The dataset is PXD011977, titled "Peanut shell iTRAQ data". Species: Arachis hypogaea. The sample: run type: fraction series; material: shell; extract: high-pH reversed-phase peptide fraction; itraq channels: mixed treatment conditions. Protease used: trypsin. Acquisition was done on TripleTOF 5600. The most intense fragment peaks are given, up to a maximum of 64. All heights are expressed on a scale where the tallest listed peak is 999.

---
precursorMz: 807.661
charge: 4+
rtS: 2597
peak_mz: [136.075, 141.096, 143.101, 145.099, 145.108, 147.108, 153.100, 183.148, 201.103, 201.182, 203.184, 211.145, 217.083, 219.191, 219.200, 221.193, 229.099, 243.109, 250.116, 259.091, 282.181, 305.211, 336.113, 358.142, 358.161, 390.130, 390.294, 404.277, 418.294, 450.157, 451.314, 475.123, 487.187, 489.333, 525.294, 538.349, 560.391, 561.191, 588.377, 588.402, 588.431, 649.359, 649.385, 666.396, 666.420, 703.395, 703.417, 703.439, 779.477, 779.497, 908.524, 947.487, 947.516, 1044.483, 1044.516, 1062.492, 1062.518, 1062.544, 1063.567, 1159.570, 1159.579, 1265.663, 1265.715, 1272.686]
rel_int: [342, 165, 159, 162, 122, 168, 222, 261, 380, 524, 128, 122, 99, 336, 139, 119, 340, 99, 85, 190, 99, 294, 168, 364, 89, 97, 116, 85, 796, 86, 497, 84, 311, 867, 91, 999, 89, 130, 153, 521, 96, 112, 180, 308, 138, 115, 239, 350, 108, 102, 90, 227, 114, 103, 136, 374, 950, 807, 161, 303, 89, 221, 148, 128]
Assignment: (+304.21)-LAVDEDDPLAGNYGDIPMEELQSK(+304.21) (prob. 99%)
Chemical formula: C126[13C]14H223N33[15N]2O49S; Calculated mass: 3226.6165 Da; Explained intensity: 59%; Bond coverage: 14 of 23; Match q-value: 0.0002; Precursor neutral mass: 3226.615 Da; Residues whose order the peaks leave open: E5-D6, A10-I16, P17-E19
Annotation: Y immonium at 136.075, int(PL-CO) at 183.148, int(PM-CO) at 201.103, int(PL) at 211.145, int(PM) at 229.099, int(AGN) at 243.109, int(EE) at 259.091, int(PLA) at 282.181, intact tag at 305.211, int(PME) at 358.142, int(MEE) at 390.130, b1 at 418.294, y1 at 451.314, int(PMEE) at 487.187, b2 at 489.333, y2 at 538.349, b3 at 588.402, y3-NH3 at 649.385, y3 at 666.420, b4 at 703.439, y4 at 779.497, y5 at 908.524, b6 at 947.487, b7-H2O at 1044.516, b7 at 1062.518, b8 at 1159.579, y8 at 1265.663, b9 at 1272.686